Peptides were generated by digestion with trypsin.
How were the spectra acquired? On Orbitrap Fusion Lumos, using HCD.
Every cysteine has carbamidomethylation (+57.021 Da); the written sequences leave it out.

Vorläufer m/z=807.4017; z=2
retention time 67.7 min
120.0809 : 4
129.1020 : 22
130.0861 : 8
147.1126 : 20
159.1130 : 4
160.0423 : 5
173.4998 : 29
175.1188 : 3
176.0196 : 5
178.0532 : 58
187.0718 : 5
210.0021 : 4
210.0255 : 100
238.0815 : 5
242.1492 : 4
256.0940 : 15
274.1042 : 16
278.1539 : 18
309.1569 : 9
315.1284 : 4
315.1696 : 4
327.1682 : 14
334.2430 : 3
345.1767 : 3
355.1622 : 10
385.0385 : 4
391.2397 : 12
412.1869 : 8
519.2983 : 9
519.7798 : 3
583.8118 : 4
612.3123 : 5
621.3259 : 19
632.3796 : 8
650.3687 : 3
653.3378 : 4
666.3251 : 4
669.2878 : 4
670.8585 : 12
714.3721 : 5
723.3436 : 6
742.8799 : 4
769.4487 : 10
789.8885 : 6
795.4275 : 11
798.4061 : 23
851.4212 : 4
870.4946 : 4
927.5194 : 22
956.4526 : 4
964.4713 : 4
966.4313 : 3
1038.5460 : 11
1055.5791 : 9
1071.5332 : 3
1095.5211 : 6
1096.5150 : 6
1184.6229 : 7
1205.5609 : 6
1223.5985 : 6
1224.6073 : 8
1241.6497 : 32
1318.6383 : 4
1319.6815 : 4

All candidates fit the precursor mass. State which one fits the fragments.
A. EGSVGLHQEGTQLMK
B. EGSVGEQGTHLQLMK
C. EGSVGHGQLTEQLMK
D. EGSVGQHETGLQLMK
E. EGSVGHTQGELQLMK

B

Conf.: 99%
Matched peaks: 129.10: y1-H2O, 130.09: y1-NH3, 147.11: y1, 187.07: b2, 242.15: int LQ, 256.09: b3-H2O, 274.10: b3, 278.15: y2, 355.16: b4-H2O, 391.24: y3, 412.19: b5-H2O, 519.30: y4, 519.78: y9-NH3++, 583.81: y10-H2O++, 612.31: y11-H2O++, 621.33: y11++, 632.38: y5, 669.29: b7-H2O, 670.86: y12++, 714.37: y13++, 742.88: y14++, 769.45: y6, 798.41: precursor-H2O++, 870.49: y7, 927.52: y8, 1038.55: y9-NH3, 1055.58: y9, 1095.52: b11, 1096.52: b11 M+1, 1184.62: y10, 1205.56: b12-H2O, 1223.60: y11-H2O, 1224.61: y11-NH3, 1241.65: y11, 1318.64: b13-H2O